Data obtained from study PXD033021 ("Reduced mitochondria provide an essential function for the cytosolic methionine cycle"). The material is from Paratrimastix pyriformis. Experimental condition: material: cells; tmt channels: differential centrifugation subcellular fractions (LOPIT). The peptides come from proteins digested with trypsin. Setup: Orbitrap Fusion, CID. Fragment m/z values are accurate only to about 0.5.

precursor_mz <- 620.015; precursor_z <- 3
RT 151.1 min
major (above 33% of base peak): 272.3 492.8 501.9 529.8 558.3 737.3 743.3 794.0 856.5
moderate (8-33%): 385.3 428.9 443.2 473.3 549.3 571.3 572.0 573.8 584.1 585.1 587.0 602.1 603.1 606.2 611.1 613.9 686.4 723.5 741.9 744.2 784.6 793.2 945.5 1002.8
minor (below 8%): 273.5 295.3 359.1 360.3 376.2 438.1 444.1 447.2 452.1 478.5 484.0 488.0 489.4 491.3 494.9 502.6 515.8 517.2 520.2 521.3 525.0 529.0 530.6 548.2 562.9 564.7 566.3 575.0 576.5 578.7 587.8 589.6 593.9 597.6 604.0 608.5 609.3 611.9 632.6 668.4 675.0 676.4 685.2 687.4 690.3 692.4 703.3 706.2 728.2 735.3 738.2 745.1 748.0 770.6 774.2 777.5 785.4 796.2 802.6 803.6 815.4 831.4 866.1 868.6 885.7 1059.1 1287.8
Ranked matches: {"[TMT6plex]-DGTLSVTVLGDWIPR": "99%"}
PTMs: a TMT 6/10/11-plex tag on the N-terminus
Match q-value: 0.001
Protein match: Alpha-1,3/1,6-mannosyltransferase ALG2 (PAPYR_3343, A0ABQ8UMC4)
Protein positions: 51-65
Species: Paratrimastix pyriformis
Measured neutral mass: 1857.023 Da
Fragment annotation: 272.3 y2, 385.3 y3, 428.9 y7(2+), 443.2 b7-H2O(2+), 492.8 b8-H2O(2+), 501.9 b8(2+), 529.0 y9(2+), 549.3 b9-H2O(2+), 558.3 b9(2+), 571.3 y4, 587.0 b10(2+), 686.4 y5, 687.4 y5 isotope, 703.3 b5, 737.3 b12(2+), 743.3 y6, 744.2 y6 isotope, 794.0 b13(2+), 856.5 y7, 1287.8 b11